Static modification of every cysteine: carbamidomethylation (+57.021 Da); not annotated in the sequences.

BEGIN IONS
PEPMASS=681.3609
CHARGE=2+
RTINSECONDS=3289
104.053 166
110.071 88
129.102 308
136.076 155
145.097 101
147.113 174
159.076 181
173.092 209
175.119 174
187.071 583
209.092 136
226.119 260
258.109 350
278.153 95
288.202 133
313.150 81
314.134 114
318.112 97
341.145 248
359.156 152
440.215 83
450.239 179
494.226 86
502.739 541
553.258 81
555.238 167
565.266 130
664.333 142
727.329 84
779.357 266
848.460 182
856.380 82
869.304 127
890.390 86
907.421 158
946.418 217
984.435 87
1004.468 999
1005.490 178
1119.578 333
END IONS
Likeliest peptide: NKDGVNYVSPIR 90%
Modifications: none
Molecular formula: C59H96N18O19
Mass error: -2.0 ppm
Share of listed intensity explained: 19%
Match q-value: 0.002
Measured neutral mass: 1360.707 Da
Order not fixed by the main ion series: N1-K2, D3-V5, N6-P10
Peak labels:
mz,ion
1119.578,y10
226.119,b2-NH3
341.145,b3-NH3
848.460,y7
175.119,y1
136.076,imm. Y
288.202,y2
Looks chimeric with: GEATPQDVDTAMK (2+, m/z 681.81): y1 147.113, b2 187.071, b3 258.109, y2 278.153, b4 359.156, y4 450.239, y5 565.266, y6 664.333, y7 779.357, y8 907.421, y9 1004.468

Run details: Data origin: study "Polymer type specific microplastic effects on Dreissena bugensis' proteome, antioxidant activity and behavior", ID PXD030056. Source species: Dreissena rostriformis bugensis. Experimental condition: material: digestive gland. Digested with trypsin. Instrument | Q Exactive HF-X.